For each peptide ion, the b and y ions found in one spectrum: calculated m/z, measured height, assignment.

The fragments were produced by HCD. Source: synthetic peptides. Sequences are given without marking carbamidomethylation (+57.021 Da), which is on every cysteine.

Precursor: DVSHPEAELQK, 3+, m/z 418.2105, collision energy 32
(147.113,2181) = y1
(215.103,909) = b2
(275.171,909) = y2
(388.255,1455) = y3
(407.719,1637) = y7^2
(476.248,909) = y8^2
(517.298,728) = y4
(519.764,1637) = y9^2
(588.335,1637) = y5
(717.378,728) = y6
(814.430,10000) = y7

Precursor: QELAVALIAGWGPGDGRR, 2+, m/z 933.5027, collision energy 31
(175.119,3103) = y1
(258.108,1552) = b2
(371.193,1552) = b3
(388.242,10000) = y3
(442.230,1724) = b4
(541.298,1035) = b5
(612.335,1897) = b6
(627.839,345) = y12^2
(663.357,862) = y13^2
(725.419,1724) = b7
(748.410,690) = y15^2
(804.952,4656) = y16^2
(838.503,517) = b8
(909.540,862) = b9
(957.465,345) = y9
(1028.502,345) = y10
(1325.707,345) = y13
(1478.764,862) = b15

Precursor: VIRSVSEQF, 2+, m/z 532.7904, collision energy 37
(166.086,7700) = y1
(213.160,500) = b2
(294.145,400) = y2
(369.261,1400) = b3
(386.222,300) = b7^2
(456.293,1801) = b4
(555.361,3701) = b5
(642.393,4600) = b6
(771.436,10000) = b7
(852.421,1100) = y7
(899.495,2900) = b8
(965.505,400) = y8

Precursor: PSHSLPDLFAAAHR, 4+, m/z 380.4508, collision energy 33
(156.593,1000) = y2^2
(161.579,700) = b3^2
(175.119,5298) = y1
(185.092,2300) = b2
(192.111,1000) = y3^2
(205.095,900) = b4^2
(227.630,1100) = y4^2
(263.148,700) = y5^2
(312.178,3101) = y2
(322.151,1600) = b3
(333.179,700) = y9^3
(336.682,1200) = y6^2
(367.677,2100) = b7^2
(383.215,5698) = y3
(393.224,200) = y7^2
(409.183,3601) = b4
(424.219,300) = b8^2
(450.738,500) = y8^2
(454.252,8301) = y4
(522.267,1500) = b5
(525.289,10000) = y5
(672.358,5698) = y6
(734.347,2800) = b7
(785.442,2400) = y7
(847.431,1000) = b8
(900.469,2300) = y8

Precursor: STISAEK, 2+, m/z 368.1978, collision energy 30
(147.113,2200) = y1
(189.087,3301) = b2
(274.158,200) = y5^2
(276.155,2100) = y2
(347.193,2400) = y3
(434.225,10000) = y4
(547.309,9199) = y5
(648.356,1300) = y6

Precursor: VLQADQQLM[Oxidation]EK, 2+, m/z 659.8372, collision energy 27
(147.113,600) = y1
(213.160,4299) = b2
(276.155,1100) = y2
(341.218,3601) = b3
(396.700,200) = y6^2
(412.255,800) = b4
(423.191,3000) = y3
(454.213,200) = y7^2
(527.282,600) = b5
(536.275,2600) = y4
(553.761,5298) = y9^2
(610.303,2700) = y10^2
(655.341,400) = b6
(664.333,1899) = y5
(783.400,400) = b7
(792.392,2000) = y6
(896.484,400) = b8
(907.419,4800) = y7
(978.456,10000) = y8
(1043.519,500) = b9
(1106.515,5400) = y9
(1172.562,100) = b10
(1219.599,300) = y10

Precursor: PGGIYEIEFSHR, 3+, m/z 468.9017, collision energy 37
(155.081,1500) = b2
(156.593,500) = y2^2
(175.119,6499) = y1
(200.109,600) = y3^2
(212.103,6401) = b3
(273.643,600) = y4^2
(312.178,2000) = y2
(325.187,6201) = b4
(399.210,5698) = y3
(488.250,3301) = b5
(546.278,10000) = y4
(617.293,3301) = b6
(675.321,8599) = y5
(730.377,300) = b7
(788.405,2700) = y6
(917.448,1200) = y7
(1080.511,800) = y8

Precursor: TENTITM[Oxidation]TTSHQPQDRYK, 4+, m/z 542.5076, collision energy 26
(147.113,122) = y1
(231.098,9146) = b2
(233.642,122) = y3^2
(345.140,854) = b3
(403.711,732) = y6^2
(420.542,122) = y10^3
(446.188,1951) = b4
(454.225,488) = y11^3
(466.277,244) = y3
(467.741,244) = y7^2
(503.237,1342) = y12^3
(536.270,1219) = y8^2
(536.919,6587) = y13^3
(559.272,732) = b5
(574.614,3049) = y14^3
(579.786,1951) = y9^2
(581.304,488) = y4
(608.297,2561) = y15^3
(630.310,3660) = y10^2
(646.311,9390) = y16^3
(660.320,366) = b6
(680.834,6953) = y11^2
(689.325,610) = y17^3
(754.352,3538) = y12^2
(804.875,10000) = y13^2
(806.416,1951) = y6
(861.417,4390) = y14^2
(911.941,488) = y15^2
(934.474,122) = y7

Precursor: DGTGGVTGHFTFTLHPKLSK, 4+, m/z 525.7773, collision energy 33
(147.113,1500) = y1
(173.056,1600) = b2
(234.145,1500) = y2
(274.103,1000) = b3
(274.845,100) = y7^3
(286.692,1400) = y5^2
(347.229,1600) = y3
(355.221,1500) = y6^2
(462.287,300) = y8^2
(475.324,800) = y4
(485.942,1300) = y12^3
(504.949,700) = y13^3
(535.821,600) = y9^2
(538.631,2900) = y14^3
(571.654,1000) = y15^3
(572.377,10000) = y5
(586.345,1600) = y10^2
(590.661,2000) = y16^3
(609.669,4099) = y17^3
(643.351,200) = y18^3
(659.880,1801) = y11^2
(709.436,1801) = y6
(728.409,800) = y12^2
(756.920,1300) = y13^2
(807.444,2000) = y14^2
(822.520,800) = y7
(885.489,500) = y16^2
(913.999,200) = y17^2
(923.567,900) = y8
(1070.636,600) = y9
(1171.683,800) = y10
(1318.752,500) = y11

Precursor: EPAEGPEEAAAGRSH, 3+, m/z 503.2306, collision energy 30
(156.077,900) = y1
(227.103,1000) = b2
(243.109,400) = y2
(264.138,700) = y5^2
(298.140,300) = b3
(299.656,1000) = y6^2
(335.175,900) = y7^2
(399.696,500) = y8^2
(427.182,400) = b4
(456.231,3101) = y4
(464.218,400) = y9^2
(484.204,600) = b5
(512.744,3799) = y10^2
(527.268,4600) = y5
(541.255,10000) = y11^2
(581.257,200) = b6
(598.306,4700) = y6
(605.776,1500) = y12^2
(641.295,2300) = y13^2
(669.343,2800) = y7
(689.821,300) = y14^2
(710.299,600) = b7
(798.385,1600) = y8
(839.342,600) = b8
(910.379,200) = b9
(927.428,700) = y9

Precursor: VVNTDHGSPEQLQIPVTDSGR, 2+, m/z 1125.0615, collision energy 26
(319.172,3750) = y3
(666.321,1250) = b6
(731.368,10000) = y7
(810.374,3750) = b8
(860.934,2500) = y16^2
(1025.993,1250) = y19^2
(1439.749,2500) = y13
(1518.755,5000) = b14
(1583.802,1250) = y15

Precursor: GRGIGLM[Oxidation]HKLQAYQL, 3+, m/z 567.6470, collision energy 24
(132.102,2449) = y1
(260.160,2857) = y2
(351.192,204) = b7^2
(384.235,204) = b4
(419.721,408) = b8^2
(423.224,510) = y3
(441.257,204) = b5
(483.769,919) = b9^2
(494.261,306) = y4
(500.782,204) = y8^2
(540.311,714) = b10^2
(554.341,612) = b6
(574.300,102) = y9^2
(604.340,2040) = b11^2
(622.320,102) = y5
(639.859,3675) = b12^2
(659.353,102) = y11^2
(701.376,510) = b7
(721.390,10000) = b13^2
(785.420,4285) = b14^2
(838.435,204) = b8
(863.499,102) = y7
(1000.557,102) = y8

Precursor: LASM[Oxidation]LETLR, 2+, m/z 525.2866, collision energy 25
(175.119,700) = y1
(185.128,4399) = b2
(272.160,800) = b3
(288.203,400) = y2
(389.251,1600) = y3
(389.710,800) = y6^2
(419.196,800) = b4
(433.226,10000) = y7^2
(468.745,2200) = y8^2
(518.293,3301) = y4
(532.280,400) = b5
(631.377,4199) = y5
(661.323,300) = b6
(778.413,1300) = y6
(865.445,7100) = y7
(936.482,2000) = y8